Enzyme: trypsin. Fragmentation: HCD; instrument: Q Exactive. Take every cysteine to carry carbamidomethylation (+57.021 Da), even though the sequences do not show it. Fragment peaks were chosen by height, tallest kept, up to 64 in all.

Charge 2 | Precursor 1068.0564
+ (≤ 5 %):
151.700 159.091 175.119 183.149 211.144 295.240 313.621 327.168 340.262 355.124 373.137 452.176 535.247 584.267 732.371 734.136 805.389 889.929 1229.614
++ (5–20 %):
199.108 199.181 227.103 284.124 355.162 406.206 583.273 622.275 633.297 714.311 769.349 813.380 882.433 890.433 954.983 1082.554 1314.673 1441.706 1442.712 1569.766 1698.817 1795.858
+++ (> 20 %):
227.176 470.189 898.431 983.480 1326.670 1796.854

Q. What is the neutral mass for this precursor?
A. 2134.098 Da, i.e. (m/z − 1.00728) × 2.

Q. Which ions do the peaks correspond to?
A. 175.119: y1, 406.206: y4, 535.247: y5, 622.275: y6, 769.349: y7, 882.433: y8, 983.480: y9, 1082.554: y10, 1229.614: y11, 1326.670: y12, 1441.706: y13, 1569.766: y15, 1698.817: y16, 1795.858: y17, 898.431: y17++, 954.983: y18++, 227.176: b2, 340.262: b3, 889.929: y17-NH3++, 199.181: a2, 183.149: int(IP-CO), 199.108: int(PE-CO), 211.144: int(IP), 227.103: int(PE), 284.124: int(PEG), 355.162: int(PEGA), 373.137: int(EGAD), 470.189: int(PEGAD), 1442.712: y13 iso1, 1796.854: y17 iso1

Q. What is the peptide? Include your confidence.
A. ILIPEGADPFVTLFSESSGR
Estimated confidence: 0.99

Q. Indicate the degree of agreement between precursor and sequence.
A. Taking 1068.0546 as the calculated m/z, the error equals +1.7 ppm.

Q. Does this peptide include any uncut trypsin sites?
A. No missed cleavages.

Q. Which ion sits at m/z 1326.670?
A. At m/z 1326.670 the ion is y12, which denotes the last 12 residues (PFVTLFSESSGR), charge 1+.